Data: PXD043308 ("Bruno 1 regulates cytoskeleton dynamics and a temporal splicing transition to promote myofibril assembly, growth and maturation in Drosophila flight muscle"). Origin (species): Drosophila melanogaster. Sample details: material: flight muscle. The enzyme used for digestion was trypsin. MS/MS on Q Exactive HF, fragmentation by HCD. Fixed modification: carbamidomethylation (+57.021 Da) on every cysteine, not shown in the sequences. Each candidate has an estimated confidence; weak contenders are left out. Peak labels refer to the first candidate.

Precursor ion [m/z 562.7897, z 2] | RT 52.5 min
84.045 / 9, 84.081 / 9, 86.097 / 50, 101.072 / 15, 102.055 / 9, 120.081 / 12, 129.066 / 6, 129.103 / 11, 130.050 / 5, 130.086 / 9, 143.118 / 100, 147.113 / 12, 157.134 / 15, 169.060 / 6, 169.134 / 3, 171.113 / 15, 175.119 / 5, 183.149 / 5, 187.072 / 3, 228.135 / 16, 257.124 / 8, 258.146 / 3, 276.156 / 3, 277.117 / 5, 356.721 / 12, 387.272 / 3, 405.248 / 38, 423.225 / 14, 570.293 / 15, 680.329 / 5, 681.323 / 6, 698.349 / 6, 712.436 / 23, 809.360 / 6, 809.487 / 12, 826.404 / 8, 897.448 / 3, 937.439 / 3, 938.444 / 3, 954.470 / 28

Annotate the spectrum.
y1 +K (147.113), y2 +E (276.156), y3 +F (423.225), y4 +F (570.293), y5 +Q (698.349), y6 +Q (826.404), y7 +A (897.448), y8 +G (954.470), b2 +GI (171.113), b3 +G (228.135), y1-H2O (129.103), y1-NH3 (130.086), y2-H2O (258.146), y5-NH3 (681.323), y8-NH3 (937.439), a2 (143.118), GA internal (129.066), QQ internal (257.124), FE internal (277.117), imm E-H2O (84.045), imm K-NH3 (84.081), imm L/I (86.097), imm Q (101.072), imm E (102.055), imm F (120.081), y8-NH3 M+1 (938.444)

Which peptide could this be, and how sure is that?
{"GIGAQQFFEK": "near certain, 99%"}

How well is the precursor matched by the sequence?
From the calculated m/z, 562.7904, an error of -1.2 ppm follows.

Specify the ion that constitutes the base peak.
That peak, m/z 143.118, is a2: the first 2 residues (GI), charge 1+, minus CO.

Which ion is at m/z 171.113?
The ion at m/z 171.113 is b2, corresponding to the first 2 residues (GI), charge 1+.